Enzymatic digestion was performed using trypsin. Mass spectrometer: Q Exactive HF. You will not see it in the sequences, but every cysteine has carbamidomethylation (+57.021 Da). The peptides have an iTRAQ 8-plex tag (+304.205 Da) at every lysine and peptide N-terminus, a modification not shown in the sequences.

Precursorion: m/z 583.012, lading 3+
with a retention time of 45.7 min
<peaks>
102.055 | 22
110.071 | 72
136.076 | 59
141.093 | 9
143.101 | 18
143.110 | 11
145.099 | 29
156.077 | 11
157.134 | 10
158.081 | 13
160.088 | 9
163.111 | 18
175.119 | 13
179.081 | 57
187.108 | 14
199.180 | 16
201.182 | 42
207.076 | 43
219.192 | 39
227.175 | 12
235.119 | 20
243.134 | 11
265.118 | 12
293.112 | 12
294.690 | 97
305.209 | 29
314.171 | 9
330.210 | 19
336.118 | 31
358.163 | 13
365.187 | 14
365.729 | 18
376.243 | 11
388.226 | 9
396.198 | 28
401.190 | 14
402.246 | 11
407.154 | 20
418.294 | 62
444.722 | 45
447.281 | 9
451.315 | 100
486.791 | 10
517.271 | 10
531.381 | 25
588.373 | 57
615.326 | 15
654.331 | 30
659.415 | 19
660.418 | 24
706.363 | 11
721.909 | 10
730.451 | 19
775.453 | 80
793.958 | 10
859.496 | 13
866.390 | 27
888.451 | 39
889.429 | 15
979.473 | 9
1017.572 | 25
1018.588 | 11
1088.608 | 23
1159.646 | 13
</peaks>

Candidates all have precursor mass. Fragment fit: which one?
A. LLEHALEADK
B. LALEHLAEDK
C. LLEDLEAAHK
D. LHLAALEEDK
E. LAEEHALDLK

Option C, LLEDLEAAHK. Number of matched b and y ions: 4 for A, 2 for B, 16 for C, 2 for D and 2 for E.

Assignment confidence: near certain
Annotation: imm. E = 102.055 | imm. H = 110.071 | LE internal = 243.134 | y2^2 = 294.690 | tag ion = 305.209 | LEA internal = 314.171 | y3^2 = 330.210 | y4^2 = 365.729 | b1 = 418.294 | y1 = 451.315 | y6^2 = 486.791 | b2 = 531.381 | y2 = 588.373 | y3 = 659.415 | b3 = 660.418 | y4 = 730.451 | b4 = 775.453 | y5 = 859.496 | b6 = 1017.572 | b7 = 1088.608 | b8 = 1159.646